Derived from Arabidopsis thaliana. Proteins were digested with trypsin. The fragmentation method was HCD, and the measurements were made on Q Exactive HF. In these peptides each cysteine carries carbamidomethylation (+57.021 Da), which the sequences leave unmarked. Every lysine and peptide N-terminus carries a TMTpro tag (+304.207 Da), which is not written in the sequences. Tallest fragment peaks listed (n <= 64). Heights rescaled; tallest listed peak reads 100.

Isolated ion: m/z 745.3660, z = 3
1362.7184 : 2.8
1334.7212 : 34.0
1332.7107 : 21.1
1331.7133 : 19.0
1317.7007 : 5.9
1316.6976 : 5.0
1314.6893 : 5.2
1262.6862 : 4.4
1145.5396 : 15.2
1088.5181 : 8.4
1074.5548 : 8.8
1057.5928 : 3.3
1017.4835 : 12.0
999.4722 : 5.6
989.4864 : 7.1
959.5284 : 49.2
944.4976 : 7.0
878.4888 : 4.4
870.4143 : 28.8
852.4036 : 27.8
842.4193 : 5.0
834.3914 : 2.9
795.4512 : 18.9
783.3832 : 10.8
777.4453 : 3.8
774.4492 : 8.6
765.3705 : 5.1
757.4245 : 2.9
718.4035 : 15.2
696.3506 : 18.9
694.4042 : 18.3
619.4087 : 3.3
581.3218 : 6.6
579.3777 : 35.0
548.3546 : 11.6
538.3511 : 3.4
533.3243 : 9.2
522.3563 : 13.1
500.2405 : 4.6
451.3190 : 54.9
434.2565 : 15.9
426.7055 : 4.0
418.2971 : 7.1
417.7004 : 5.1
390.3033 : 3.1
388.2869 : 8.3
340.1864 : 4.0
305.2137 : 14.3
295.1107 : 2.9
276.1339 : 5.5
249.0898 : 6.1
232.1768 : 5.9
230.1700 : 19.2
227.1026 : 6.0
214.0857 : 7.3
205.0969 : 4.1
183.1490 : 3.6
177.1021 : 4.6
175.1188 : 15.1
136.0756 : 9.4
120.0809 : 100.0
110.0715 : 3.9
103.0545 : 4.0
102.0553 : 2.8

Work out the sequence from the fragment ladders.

Precursor m/z = 745.3660, charge = 3+, neutral mass = 2233.076 Da.

y ladder, starting at 19.018 for water plus a proton, read from the C-terminus:
y1 451.3190: +432.3012 = K(+304.21)
y2 522.3563: +71.0373 = A
y3 579.3777: +57.0214 = G
y4 694.4042: +115.0265 = D
y5 795.4512: +101.0470 = T
Going from the last y ion to the whole peptide (MH+): 1438.63 = an unassigned stretch

b series, N-terminal end first, starting from the mass of a proton (1.007):
b1 434.2565: +433.2492 = E with the terminal +304.21
b2 581.3218: +147.0653 = F
b3 696.3506: +115.0288 = D
b4 783.3832: +87.0326 = S
b5 870.4143: +87.0311 = S
b6 1017.4835: +147.0692 = F
b7 1088.5181: +71.0346 = A
b8 1145.5396: +57.0215 = G

The complement of y 795.4512 lies 294.10 from b 1145.5396: perhaps F + M(+15.99), or M + Y (order unknown)

Sequence with mass gaps: EFDSSFAG<294.10>TDGAK.

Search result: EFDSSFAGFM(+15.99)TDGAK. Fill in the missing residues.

294.10 = FM(+15.99) (calculated 294.104)
Its calculated mass is 2233.086 Da, and the precursor gives 2233.076.

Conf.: high, 99%
What each peak is: 102.0553 [imm E], 120.0809 [imm F], 177.1021 [GF-28 internal], 205.0969 [GF internal], 249.0898 [M(+15.99)T internal], 276.1339 [FAG internal], 295.1107 [FM(+15.99) internal], 305.2137 [cleaved tag], 434.2565 [b1], 451.3190 [y1], 522.3563 [y2], 579.3777 [y3], 581.3218 [b2], 694.4042 [y4], 696.3506 [b3], 765.3705 [b4-18], 777.4453 [y5-18], 783.3832 [b4], 795.4512 [y5], 842.4193 [a5], 852.4036 [b5-18], 870.4143 [b5], 878.4888 [y6-64], 989.4864 [a6], 999.4722 [b6-18], 1017.4835 [b6], 1088.5181 [b7], 1145.5396 [b8]